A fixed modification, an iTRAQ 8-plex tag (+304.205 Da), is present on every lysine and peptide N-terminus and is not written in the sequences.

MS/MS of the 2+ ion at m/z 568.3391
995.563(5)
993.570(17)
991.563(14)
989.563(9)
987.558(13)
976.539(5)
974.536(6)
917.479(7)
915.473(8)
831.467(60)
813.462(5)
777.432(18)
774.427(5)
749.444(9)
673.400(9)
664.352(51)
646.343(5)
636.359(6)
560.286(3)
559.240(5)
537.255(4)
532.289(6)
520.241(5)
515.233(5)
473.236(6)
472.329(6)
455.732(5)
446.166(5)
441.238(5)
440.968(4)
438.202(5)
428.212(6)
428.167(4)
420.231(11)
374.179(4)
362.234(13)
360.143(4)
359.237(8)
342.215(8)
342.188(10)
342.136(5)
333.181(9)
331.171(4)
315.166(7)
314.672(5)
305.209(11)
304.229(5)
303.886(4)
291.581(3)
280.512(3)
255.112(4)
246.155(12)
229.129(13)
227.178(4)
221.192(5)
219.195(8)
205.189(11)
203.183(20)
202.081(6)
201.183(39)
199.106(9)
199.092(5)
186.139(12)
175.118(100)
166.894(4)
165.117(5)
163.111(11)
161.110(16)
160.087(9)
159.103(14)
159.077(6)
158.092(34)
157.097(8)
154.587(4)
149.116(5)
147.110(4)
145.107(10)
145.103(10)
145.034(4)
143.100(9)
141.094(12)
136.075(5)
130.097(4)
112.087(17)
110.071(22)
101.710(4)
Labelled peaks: y1 +R 175.118, y2 +A 246.155, y3 +L 359.237, y4 +L 472.329, y6 +SN 673.400, b1 +G 362.234, b4 +TSN 664.352, b5 +L 777.432, y1-NH3 158.092, y2-NH3 229.129, y3-NH3 342.215, b4-H2O 646.343, a4 636.359, a5 749.444, int SNL 315.166, immonium R-NH3 112.087, whole tag 305.209
Suggested sequence: GTSNLLAR, almost certain
Modified residues: only the fixed ones; Formula: C41[13C]7H86N15[15N]O15; Monoisotopic mass: 1134.6664 Da; Mass error: -2.4 ppm; Intensity explained: 36%; Bonds covered: 6 of 7

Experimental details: Derived from Phaeodactylum tricornutum. The sample: material: cells. Proteolytic enzyme: trypsin. MS instrument: LTQ Orbitrap Velos.